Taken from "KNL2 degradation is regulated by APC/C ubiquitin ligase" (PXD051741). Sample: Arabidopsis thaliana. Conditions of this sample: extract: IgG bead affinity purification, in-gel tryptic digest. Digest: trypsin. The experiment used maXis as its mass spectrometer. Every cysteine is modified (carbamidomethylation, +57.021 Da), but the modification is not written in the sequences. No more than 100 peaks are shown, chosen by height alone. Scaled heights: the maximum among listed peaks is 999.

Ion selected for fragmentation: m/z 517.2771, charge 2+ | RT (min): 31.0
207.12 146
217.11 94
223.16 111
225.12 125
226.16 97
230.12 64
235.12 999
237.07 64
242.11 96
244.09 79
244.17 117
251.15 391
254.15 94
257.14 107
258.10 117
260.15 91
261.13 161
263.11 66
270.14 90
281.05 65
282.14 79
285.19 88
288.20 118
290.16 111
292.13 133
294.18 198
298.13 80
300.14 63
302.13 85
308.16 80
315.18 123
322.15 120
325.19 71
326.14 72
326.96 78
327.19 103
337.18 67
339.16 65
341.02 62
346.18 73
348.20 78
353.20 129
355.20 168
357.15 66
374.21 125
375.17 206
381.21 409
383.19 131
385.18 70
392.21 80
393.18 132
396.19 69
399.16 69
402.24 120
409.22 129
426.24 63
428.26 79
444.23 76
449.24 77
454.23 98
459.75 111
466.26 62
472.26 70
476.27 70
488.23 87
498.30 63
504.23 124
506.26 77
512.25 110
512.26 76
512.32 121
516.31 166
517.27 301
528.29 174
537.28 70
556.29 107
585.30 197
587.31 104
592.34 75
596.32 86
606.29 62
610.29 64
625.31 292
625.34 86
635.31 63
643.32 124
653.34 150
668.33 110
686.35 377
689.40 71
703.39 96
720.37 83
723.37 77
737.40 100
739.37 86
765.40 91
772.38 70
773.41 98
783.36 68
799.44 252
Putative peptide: PHLTGFSFK
Estimated confidence: 99%
Elemental formula: C50H72N12O12; Bond coverage: 6 of 8; Neutral mass: 1032.540 Da; Specificity: one end was not made by the enzyme; Residues the ladder does not order: P1-H2, F8-K9
Annotated peaks: 207.12 = a2, 217.11 = b2-H2O, 235.12 = b2, 292.13 = int(GFS), 294.18 = y2, 348.20 = b3, 381.21 = y3, 393.18 = int(TGFS), 409.22 = int(HLTG), 459.75 = y8-H2O²⁺, 506.26 = b5, 528.29 = y4, 585.30 = y5, 653.34 = b6, 668.33 = y6-H2O, 686.35 = y6, 799.44 = y7